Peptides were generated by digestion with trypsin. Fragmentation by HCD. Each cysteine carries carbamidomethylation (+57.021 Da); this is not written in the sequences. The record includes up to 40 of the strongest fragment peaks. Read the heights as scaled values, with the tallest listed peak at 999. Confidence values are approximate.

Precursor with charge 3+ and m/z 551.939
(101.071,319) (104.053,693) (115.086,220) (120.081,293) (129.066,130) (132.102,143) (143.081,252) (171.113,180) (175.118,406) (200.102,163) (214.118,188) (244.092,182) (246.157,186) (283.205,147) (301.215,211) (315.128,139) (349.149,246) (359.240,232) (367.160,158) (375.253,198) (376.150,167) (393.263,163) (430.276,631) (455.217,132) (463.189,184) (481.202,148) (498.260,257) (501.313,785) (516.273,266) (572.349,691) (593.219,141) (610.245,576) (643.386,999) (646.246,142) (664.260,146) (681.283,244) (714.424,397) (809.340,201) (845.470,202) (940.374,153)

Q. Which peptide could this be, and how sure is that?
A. [Gln->pyro-Glu]-QGPTNEAQMAAAAALAR 99%

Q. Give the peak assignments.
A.
y(1): 175.118
y(2): 246.157
y(3): 359.240
y(4): 430.276
y(5): 501.313
y(6): 572.349
y(7): 643.386
y(8): 714.424
y(9): 845.470
b(4): 367.160
b(5): 481.202
b(6): 610.245
b(7): 681.283
b(8): 809.340
b(9): 940.374
b(4)-H2O: 349.149
b(5)-H2O: 463.189
b(6)-NH3: 593.219
b(7)-NH3: 664.260
int AA-CO: 115.086
int AA: 143.081
int AQ: 200.102
int AAA: 214.118
int NE: 244.092
int NEA: 315.128
immonium Q: 101.071
immonium M: 104.053

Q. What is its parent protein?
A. UBX domain-containing protein 6 (UBXN6, Q9BZV1), residues 46 to 62.